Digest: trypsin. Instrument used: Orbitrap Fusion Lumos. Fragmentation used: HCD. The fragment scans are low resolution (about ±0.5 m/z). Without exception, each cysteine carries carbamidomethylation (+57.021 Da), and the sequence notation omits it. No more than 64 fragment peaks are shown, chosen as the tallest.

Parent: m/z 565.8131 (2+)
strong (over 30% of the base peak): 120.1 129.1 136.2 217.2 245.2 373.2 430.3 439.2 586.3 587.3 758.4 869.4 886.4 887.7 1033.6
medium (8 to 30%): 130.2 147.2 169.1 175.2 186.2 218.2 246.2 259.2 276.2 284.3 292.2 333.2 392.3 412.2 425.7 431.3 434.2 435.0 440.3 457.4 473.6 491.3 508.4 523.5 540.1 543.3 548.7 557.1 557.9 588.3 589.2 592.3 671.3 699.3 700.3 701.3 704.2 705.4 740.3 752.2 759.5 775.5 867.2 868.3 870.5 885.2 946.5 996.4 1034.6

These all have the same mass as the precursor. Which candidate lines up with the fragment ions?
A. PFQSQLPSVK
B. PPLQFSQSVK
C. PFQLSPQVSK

A. Totals of matched b and y ions: 14 for A, 7 for B and 8 for C.

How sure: secure
Ions assigned:
y1 147.2
y3 333.2
y4 430.3
y5 543.3
y6 671.3
y7 758.4
y8 886.4
y9 1033.6
b2 245.2
b3 373.2
y1-18 129.1
y4-18 412.2
a2 217.2
p-18^2+ 557.1
immonium F 120.1
y4 iso1 431.3
y7 iso1 759.5
y9 iso1 1034.6